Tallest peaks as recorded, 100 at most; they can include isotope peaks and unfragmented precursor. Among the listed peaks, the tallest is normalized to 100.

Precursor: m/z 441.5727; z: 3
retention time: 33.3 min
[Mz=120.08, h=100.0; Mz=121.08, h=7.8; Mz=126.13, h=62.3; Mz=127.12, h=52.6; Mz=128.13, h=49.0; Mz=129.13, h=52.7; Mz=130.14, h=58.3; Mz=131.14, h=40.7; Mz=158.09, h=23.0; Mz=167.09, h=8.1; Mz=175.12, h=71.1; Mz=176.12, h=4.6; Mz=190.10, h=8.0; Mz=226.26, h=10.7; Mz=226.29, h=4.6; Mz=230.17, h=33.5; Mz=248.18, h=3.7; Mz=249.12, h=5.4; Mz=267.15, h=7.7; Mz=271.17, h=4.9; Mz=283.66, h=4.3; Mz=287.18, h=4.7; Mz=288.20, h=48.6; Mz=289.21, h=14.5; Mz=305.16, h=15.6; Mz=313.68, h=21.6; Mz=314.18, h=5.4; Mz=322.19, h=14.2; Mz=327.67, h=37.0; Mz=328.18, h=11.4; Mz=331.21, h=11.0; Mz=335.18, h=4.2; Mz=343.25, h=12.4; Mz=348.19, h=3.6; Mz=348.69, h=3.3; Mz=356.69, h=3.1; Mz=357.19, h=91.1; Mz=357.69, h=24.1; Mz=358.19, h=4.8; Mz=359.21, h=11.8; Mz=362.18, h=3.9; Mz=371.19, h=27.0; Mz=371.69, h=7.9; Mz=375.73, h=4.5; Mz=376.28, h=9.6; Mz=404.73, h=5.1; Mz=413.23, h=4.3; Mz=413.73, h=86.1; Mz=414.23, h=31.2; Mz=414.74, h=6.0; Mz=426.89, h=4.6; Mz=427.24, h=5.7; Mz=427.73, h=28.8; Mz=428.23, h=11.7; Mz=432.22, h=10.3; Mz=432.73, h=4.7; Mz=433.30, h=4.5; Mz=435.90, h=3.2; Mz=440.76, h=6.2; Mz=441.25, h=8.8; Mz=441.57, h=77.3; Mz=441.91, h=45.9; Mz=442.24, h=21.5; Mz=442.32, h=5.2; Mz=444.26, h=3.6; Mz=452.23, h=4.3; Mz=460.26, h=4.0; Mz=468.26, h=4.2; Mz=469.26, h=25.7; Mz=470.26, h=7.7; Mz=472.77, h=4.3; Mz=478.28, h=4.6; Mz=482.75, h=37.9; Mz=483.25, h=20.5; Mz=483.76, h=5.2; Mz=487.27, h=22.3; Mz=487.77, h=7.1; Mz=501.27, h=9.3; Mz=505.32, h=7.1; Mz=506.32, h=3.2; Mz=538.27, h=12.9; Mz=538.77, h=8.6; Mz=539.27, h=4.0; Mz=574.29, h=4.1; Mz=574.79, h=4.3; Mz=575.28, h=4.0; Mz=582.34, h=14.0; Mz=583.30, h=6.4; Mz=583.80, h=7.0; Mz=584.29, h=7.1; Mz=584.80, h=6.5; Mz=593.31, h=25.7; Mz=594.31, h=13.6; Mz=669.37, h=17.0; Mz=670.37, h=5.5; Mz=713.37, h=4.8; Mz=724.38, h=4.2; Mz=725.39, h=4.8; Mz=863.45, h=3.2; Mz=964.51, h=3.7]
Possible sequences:
#1 (tmt)-ETH(cam)SLFFR (confidence 90%)
Mods: a TMT 6/10/11-plex tag on the N-terminus and carbamidomethylation on H3 | Formula: C58[13C]4H92N15[15N]O16 | Share of listed intensity explained: 61% | Source protein: Dolichyl-diphosphooligosaccharide--protein glycosyltransferase 48 kDa subunit (DDOST, P39656) | Position in protein: 58-65
Identified fragments:
120.08: imm. F
121.08: imm. F 13C
126.13: reporter ion
127.12: reporter ion
128.13: reporter ion
129.13: reporter ion
130.14: reporter ion
131.14: reporter ion
158.09: y1-NH3
175.12: y1
176.12: y1 13C
230.17: cleaved tag
305.16: y2-NH3
322.19: y2
327.67: b3++
328.18: b3++ 13C
331.21: a1
348.19: int. SLF
359.21: b1
362.18: b4-H2O++
371.19: b4++
371.69: b4++ 13C
427.73: b5++
428.23: b5++ 13C
432.22: y6++
441.57: precursor+++
441.91: precursor+++ 13C
442.24: precursor+++ 13C2
452.23: y3-NH3
460.26: b2
469.26: y3
470.26: y3 13C
482.75: y7++
483.25: y7++ 13C
483.76: y7++ 13C2
501.27: b6++
574.79: b7++
582.34: y4
669.37: y5
863.45: y6

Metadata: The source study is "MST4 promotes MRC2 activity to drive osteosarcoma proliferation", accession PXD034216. The sample originates from Homo sapiens. The sample: strain: SaOS-2; material: osteosarcoma cells; tmt mix: MST4 overexpression and empty vector control, three replicates each. The peptides come from proteins digested with trypsin. Acquired on Orbitrap Fusion with HCD.